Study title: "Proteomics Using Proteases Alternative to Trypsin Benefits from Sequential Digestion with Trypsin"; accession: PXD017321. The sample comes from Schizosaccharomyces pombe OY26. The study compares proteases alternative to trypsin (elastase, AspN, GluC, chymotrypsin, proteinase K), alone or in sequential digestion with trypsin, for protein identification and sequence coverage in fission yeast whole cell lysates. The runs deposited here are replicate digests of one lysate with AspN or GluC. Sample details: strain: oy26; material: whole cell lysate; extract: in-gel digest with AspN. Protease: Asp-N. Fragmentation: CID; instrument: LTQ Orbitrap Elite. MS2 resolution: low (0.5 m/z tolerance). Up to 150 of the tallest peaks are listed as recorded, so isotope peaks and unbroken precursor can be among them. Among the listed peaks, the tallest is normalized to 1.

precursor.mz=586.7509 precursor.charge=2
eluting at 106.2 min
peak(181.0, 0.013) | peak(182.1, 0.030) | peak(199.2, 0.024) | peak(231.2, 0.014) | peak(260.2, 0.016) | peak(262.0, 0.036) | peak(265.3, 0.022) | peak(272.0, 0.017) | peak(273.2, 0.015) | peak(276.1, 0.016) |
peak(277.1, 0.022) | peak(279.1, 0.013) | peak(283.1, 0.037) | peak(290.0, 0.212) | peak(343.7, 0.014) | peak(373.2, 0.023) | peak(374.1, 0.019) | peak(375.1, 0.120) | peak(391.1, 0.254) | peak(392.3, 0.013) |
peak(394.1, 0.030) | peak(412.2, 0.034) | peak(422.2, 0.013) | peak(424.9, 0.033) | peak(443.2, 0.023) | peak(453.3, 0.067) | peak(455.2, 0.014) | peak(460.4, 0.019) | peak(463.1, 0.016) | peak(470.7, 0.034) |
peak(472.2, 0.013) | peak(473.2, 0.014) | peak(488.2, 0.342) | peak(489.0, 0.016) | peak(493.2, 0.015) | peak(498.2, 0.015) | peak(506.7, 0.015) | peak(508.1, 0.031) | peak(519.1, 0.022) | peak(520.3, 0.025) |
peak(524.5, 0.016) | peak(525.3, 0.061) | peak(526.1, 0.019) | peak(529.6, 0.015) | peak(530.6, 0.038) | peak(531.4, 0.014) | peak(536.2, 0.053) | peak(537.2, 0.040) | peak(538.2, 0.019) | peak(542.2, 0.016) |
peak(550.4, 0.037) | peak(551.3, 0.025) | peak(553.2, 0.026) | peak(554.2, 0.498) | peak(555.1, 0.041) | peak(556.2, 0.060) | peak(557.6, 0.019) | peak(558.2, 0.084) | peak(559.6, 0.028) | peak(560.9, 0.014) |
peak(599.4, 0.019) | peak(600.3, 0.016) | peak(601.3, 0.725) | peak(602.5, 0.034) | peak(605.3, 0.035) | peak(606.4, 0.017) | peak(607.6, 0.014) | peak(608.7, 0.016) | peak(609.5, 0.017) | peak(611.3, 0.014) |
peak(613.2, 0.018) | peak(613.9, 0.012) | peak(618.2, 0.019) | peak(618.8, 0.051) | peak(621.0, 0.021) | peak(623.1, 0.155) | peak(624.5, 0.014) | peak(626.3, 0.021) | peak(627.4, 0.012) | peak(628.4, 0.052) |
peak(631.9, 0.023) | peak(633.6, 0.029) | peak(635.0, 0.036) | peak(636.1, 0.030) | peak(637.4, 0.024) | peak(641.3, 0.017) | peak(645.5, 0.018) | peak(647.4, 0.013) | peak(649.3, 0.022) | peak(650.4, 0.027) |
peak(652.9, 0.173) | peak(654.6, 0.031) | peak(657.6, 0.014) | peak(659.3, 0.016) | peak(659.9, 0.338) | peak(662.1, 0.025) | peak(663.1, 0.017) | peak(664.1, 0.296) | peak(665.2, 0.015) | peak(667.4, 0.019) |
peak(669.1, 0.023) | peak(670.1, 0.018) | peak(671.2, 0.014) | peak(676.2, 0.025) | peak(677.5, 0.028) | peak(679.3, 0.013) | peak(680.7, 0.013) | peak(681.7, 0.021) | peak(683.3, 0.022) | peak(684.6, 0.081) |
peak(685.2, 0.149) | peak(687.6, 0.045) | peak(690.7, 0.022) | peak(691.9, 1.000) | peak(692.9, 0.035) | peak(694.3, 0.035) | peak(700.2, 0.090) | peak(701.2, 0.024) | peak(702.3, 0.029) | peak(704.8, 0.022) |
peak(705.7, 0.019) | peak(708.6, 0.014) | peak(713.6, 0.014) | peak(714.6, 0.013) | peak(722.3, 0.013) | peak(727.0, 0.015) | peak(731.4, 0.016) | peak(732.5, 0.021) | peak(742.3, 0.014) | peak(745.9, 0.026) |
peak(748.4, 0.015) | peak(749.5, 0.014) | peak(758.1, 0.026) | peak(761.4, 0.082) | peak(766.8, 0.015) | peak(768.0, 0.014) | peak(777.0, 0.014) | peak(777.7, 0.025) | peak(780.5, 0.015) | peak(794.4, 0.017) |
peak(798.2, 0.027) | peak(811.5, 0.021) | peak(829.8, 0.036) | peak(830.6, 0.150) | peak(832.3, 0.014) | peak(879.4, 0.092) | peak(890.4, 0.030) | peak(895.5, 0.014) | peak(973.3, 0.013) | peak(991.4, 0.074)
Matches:
- DMQLIC[Carbamidomethyl]ETY | 0.99
Precursor mass error: -1.4 ppm; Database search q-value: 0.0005; Species: Schizosaccharomyces pombe; Observed mass: 1171.487 Da; Residues whose order the peaks leave open: D1-Q3
Peak assignments: 182.1 -> y1, 283.1 -> y2, 412.2 -> y3, 685.2 -> y5, 375.1 -> b3, 488.2 -> b4, 601.3 -> b5, 761.4 -> b6, 890.4 -> b7, 991.4 -> b8, 554.2 -> y4-H2O, 489.0 -> b4 iso1, 555.1 -> y4-H2O iso1